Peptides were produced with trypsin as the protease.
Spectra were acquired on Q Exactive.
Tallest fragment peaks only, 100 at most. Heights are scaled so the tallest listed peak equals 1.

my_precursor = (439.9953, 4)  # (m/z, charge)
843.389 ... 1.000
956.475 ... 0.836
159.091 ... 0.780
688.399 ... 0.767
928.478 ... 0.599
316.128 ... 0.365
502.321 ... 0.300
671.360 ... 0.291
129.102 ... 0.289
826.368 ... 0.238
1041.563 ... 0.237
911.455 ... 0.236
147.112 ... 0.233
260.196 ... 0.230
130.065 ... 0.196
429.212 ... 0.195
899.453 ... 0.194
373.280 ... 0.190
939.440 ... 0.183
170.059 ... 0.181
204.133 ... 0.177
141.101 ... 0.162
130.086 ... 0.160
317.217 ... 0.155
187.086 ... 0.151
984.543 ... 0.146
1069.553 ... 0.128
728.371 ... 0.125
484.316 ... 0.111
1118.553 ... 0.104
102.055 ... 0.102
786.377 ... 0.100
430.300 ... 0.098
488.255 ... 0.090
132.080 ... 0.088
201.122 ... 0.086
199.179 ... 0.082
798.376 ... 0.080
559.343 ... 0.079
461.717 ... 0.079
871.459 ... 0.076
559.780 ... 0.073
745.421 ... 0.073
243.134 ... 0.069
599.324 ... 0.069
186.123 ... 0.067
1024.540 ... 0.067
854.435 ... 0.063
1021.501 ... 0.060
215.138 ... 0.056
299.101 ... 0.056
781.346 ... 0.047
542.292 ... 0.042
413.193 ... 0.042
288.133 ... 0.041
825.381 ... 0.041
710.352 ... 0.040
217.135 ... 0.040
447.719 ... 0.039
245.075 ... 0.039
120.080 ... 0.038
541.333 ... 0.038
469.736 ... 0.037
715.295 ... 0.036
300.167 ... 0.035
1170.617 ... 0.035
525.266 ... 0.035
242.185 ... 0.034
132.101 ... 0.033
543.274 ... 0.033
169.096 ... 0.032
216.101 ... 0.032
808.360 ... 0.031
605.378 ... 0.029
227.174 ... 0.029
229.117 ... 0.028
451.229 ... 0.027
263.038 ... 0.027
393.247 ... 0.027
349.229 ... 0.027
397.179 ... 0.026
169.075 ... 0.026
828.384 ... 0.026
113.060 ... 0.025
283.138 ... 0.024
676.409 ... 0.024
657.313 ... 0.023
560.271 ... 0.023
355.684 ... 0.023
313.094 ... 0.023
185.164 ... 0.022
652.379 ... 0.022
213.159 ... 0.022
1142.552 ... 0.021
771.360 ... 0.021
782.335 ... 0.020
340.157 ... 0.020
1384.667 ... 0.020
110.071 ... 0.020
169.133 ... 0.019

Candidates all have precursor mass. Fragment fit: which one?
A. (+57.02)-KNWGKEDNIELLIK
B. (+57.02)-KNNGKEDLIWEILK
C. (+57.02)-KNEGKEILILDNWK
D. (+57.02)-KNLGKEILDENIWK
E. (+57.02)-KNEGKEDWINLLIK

B - (+57.02)-KNNGKEDLIWEILK.

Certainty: 85%
Peak labels: 102.055 -> imm. E, 129.102 -> y1-H2O, 130.086 -> y1-NH3, 147.112 -> y1, 159.091 -> imm. W, 186.123 -> b1, 199.179 -> int(LI-CO), 201.122 -> int(DL-CO), 215.138 -> int(EI-CO), 227.174 -> int(LI), 229.117 -> int(DL), 242.185 -> y2-H2O, 243.134 -> int(EI), 245.075 -> int(ED), 260.196 -> y2, 283.138 -> b2-NH3, 288.133 -> int(WE-CO), 300.167 -> b2, 316.128 -> int(WE), 355.684 -> b6-H2O++, 373.280 -> y3, 397.179 -> b3-NH3, 413.193 -> b7-H2O++, 429.212 -> int(IWE), 469.736 -> b8-H2O++, 502.321 -> y4, 542.292 -> int(LIWE), 599.324 -> b5, 688.399 -> y5, 710.352 -> b6-H2O, 728.371 -> b6, 825.381 -> b7-H2O, 826.368 -> b7-NH3, 843.389 -> b7, 928.478 -> a8, 939.440 -> b8-NH3, 956.475 -> b8, 1041.563 -> a9, 1069.553 -> b9, 1384.667 -> b11